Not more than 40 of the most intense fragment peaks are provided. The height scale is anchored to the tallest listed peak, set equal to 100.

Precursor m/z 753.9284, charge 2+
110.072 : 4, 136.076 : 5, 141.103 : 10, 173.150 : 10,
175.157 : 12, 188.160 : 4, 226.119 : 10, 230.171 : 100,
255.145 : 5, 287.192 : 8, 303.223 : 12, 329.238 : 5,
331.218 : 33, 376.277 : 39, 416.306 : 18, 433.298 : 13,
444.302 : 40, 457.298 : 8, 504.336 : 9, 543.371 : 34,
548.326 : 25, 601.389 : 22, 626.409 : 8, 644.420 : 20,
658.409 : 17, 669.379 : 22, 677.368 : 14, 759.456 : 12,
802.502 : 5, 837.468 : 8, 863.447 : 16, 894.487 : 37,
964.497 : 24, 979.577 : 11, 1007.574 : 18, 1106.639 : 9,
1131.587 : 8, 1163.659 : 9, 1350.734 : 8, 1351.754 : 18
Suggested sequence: [+229.1629]-TLVTWEGDK[+229.1629] (0.99)
Monoisotopic mass: 1505.8495 Da
Matched intensity: 57%
Bonds covered: 7 of 8
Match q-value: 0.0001
From protein: Cellular retinol-binding protein type II (rbp2b, Q6IVM1)
Location: 85-93
Taxon: Danio rerio
Measured neutral mass: 1505.842 Da
Order taken from the database: G7-D8
Interpreted peaks: {"intact tag": 230.17, "a1": 303.22, "b1": 331.22, "y1": 376.28, "a2": 416.31, "b2": 444.30, "b3": 543.37, "y3": 548.33, "b4-H2O": 626.41, "b4": 644.42, "y4": 677.37, "y5": 863.45, "y6": 964.50, "b8": 1131.59}

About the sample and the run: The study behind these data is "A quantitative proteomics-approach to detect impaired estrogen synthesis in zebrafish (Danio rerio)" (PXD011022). Material from Danio rerio was analysed. Recorded for this sample: material: liver; time: 21 days exposure. Protease for the digest: trypsin. Acquired on Q Exactive.